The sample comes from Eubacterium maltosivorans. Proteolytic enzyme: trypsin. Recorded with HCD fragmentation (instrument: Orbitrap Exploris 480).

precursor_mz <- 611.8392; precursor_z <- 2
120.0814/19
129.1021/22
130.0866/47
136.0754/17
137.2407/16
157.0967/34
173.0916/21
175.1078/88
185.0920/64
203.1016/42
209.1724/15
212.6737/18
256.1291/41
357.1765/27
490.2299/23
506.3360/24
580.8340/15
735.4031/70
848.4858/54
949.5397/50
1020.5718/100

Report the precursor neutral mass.
A neutral mass of 1221.664 Da follows from (m/z − 1.00728) × 2.

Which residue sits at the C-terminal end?
K, that is, lysine.

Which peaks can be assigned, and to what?
506.3360 y4+, 735.4031 y6+ +ND, 848.4858 y7+ +I, 949.5397 y8+ +T, 1020.5718 y9+ +A, 203.1016 b2+ +TT, 129.1021 y1-H2O+, 130.0866 y1-NH3+, 185.0920 b2-H2O+, 256.1291 b3-H2O+, 357.1765 b4-H2O+, 175.1078 a2+, 173.0916 internal TA, 490.2299 internal INDF, 120.0814 Imm-F

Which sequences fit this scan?
TTATINDFLVK, secure, 99%

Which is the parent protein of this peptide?
Carbamoyl phosphate synthase small chain (carA, A0A4P9C817), residues 99 to 109.